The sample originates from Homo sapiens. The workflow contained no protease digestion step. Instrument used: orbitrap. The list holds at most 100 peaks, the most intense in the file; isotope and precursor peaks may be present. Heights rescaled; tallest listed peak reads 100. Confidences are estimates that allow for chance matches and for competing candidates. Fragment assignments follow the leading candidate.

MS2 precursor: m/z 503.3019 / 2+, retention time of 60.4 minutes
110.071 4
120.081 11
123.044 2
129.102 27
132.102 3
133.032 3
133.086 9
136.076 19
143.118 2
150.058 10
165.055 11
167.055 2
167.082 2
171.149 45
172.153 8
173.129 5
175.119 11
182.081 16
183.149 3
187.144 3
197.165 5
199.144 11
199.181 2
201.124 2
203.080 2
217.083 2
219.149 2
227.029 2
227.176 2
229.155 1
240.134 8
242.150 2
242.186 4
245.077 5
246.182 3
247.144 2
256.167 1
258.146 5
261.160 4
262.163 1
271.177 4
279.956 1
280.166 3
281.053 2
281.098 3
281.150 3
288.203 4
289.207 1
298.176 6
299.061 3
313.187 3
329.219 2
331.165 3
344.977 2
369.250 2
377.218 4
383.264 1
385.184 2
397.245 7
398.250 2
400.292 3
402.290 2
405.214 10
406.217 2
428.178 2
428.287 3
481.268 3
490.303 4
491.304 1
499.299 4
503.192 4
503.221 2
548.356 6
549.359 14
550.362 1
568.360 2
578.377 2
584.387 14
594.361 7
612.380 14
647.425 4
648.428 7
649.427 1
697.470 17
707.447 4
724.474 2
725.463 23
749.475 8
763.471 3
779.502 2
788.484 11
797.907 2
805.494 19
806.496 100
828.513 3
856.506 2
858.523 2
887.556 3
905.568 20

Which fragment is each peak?
182.08 (y1 +Y), 281.15 (y2 +V), 481.27 (y4 +SL), 242.19 (b2 +KL), 329.22 (b3 +S), 428.29 (b4 +V), 612.38 (b6 +PS), 725.46 (b7 +L), 594.36 (b6-H2O), 298.18 (b6-NH3(2+)), 707.45 (b7-H2O), 400.29 (a4), 136.08 (Imm-Y)

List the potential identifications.
KLSVPSLVY (prob. 99%)
Probable co-eluting peptide: VVGTVFIIR (2+, m/z 502.32): 175.12 (y1), 199.14 (b2), 256.17 (b3), 288.20 (y2), 548.36 (y4), 647.43 (y5), 805.49 (y7)